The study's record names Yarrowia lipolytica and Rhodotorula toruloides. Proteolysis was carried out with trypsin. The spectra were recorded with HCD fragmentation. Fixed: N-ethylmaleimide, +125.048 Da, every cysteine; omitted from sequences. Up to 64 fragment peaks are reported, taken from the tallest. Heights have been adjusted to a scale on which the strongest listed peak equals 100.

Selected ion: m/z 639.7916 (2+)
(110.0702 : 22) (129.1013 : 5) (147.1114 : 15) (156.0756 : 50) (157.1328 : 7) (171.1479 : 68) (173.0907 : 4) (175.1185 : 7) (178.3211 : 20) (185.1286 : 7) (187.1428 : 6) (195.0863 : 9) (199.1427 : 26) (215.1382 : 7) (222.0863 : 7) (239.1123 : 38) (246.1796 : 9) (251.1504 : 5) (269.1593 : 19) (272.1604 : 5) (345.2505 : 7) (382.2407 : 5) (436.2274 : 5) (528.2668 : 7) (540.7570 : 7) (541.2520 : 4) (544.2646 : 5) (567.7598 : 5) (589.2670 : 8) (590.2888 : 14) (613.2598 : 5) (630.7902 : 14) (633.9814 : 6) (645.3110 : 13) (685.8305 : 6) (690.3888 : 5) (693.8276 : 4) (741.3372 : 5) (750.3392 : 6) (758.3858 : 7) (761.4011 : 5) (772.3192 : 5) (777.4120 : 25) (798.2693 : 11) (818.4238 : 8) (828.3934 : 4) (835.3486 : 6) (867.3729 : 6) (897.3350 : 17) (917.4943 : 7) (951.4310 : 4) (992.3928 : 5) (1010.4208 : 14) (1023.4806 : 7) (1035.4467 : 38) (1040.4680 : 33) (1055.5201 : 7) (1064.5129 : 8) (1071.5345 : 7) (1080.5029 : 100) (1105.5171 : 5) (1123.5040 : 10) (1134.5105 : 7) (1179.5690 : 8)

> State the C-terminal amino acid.
H, histidine.

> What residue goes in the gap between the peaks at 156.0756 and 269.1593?
The difference is 113.0837, which corresponds to leucine or isoleucine (L/I), residue mass 113.0841.

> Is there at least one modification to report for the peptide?
The answer is no.

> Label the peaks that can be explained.
156.08 y1
239.11 b2
1040.47 y8
110.07 immonium H
269.16 y2
897.34 b7
1010.42 b8
630.79 parent-H2O^2
798.27 b6
1123.50 b9
589.27 y9^2
251.15 y2-H2O
382.24 y3

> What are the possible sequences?
THSDCEVILH
Confidence: 0.99

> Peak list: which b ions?
b2, b6, b7, b8 and b9.